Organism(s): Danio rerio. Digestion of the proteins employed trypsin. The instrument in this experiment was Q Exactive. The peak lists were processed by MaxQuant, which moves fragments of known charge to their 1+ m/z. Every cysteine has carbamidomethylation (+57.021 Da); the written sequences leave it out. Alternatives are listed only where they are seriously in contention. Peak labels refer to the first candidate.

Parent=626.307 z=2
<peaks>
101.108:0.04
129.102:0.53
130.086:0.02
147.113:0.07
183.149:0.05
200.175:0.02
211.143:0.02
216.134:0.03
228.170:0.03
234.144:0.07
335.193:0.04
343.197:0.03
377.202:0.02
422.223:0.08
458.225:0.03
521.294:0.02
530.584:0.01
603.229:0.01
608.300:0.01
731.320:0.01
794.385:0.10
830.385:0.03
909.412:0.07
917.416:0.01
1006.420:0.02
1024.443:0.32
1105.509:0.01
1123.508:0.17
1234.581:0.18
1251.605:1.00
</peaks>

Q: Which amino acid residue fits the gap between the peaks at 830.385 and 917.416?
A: A difference of 87.031 is observed; it matches serine (S), residue mass 87.032.

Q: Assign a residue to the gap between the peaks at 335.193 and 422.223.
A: The gap amounts to 87.030; the matching residue is serine (S) at residue mass 87.032.

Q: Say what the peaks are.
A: 147.113: y1, 234.144: y2, 335.193: y3, 422.223: y4, 521.294: y5, 794.385: y8, 909.412: y9, 1024.443: y10, 1123.508: y11, 228.170: b2, 343.197: b3, 458.225: b4, 731.320: b7, 830.385: b8, 917.416: b9, 1105.509: b11, 129.102: y1-H2O, 130.086: y1-NH3, 216.134: y2-H2O, 1006.420: y10-H2O, 211.143: b2-NH3, 101.108: a1, 200.175: a2, 1251.605: precursor

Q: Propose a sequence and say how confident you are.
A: KVDDGSEVSTSK (confidence 99%)

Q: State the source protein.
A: Red-sensitive opsin-1 (opn1lw1, Q9W6A7), residues 337 to 348 (not unique: other genes encoding it, 1).

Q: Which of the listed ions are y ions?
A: y1, y2, y3, y4, y5, y8, y9, y10 and y11.

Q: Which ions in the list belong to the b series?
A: b2, b3, b4, b7, b8, b9 and b11.

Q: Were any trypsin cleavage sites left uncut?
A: 1, after K1.